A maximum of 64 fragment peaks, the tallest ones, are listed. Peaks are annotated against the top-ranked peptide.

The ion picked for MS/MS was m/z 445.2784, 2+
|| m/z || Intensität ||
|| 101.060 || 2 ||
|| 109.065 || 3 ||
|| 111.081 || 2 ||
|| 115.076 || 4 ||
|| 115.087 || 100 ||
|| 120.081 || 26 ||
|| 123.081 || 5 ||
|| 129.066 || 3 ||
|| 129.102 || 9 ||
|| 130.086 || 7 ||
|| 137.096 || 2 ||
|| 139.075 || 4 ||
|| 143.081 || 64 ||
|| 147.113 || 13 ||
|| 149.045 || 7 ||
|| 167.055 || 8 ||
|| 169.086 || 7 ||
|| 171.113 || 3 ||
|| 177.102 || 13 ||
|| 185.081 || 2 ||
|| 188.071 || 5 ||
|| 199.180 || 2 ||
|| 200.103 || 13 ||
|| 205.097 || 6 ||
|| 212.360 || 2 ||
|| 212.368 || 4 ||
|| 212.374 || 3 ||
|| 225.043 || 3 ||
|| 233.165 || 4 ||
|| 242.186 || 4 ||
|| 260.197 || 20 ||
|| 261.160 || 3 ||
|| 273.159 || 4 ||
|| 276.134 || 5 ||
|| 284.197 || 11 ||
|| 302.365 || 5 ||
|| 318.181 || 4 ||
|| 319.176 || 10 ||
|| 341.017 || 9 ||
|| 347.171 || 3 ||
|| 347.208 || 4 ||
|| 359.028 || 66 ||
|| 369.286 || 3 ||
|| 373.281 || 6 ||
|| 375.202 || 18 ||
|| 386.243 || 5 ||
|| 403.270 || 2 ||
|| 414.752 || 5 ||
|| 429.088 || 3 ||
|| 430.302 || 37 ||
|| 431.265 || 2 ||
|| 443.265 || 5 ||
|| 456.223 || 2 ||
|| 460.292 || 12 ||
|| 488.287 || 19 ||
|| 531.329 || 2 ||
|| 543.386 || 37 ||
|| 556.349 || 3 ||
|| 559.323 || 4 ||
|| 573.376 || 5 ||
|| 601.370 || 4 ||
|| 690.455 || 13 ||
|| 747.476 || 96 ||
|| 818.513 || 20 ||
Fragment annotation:
147.113 → y(1) +K
260.197 → y(2) +L
373.281 → y(3) +L
430.302 → y(4) +G
543.386 → y(5) +I
690.455 → y(6) +F
747.476 → y(7) +G
818.513 → y(8) +A
143.081 → b(2) +AA
200.103 → b(3) +G
347.171 → b(4) +F
129.102 → y(1)-H2O
130.086 → y(1)-NH3
242.186 → y(2)-H2O
115.087 → a(2)
319.176 → a(4)
129.066 → internal AG
171.113 → internal IG
177.102 → internal GF-CO
205.097 → internal GF
233.165 → internal FI-CO
261.160 → internal FI
276.134 → internal AGF
284.197 → internal IGL
318.181 → internal GFI
375.202 → internal GFIG
431.265 → internal FIGL
120.081 → imm. F
Best candidate: AAGFIGLLK (high, 99%)
Mods: none
Elemental formula: C43H72N10O10
Precursor mass error: -1.2 ppm
Explained intensity: 71%
Backbone bonds with an ion: 8 of 8
Order not shown by the fragments: none

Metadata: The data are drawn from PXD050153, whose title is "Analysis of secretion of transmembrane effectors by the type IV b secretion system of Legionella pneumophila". Sample species: Legionella pneumophila. Sucrose gradient membrane fractionation into 12 fractions, optional 8 M urea extraction, SDS-PAGE, in-gel trypsin/chymotrypsin digestion; Easy-nLC 1200 reversed phase 57 or 87 min gradient, Q Exactive HF data-dependent HCD. enzyme=trypsin. Precursors were fragmented using HCD.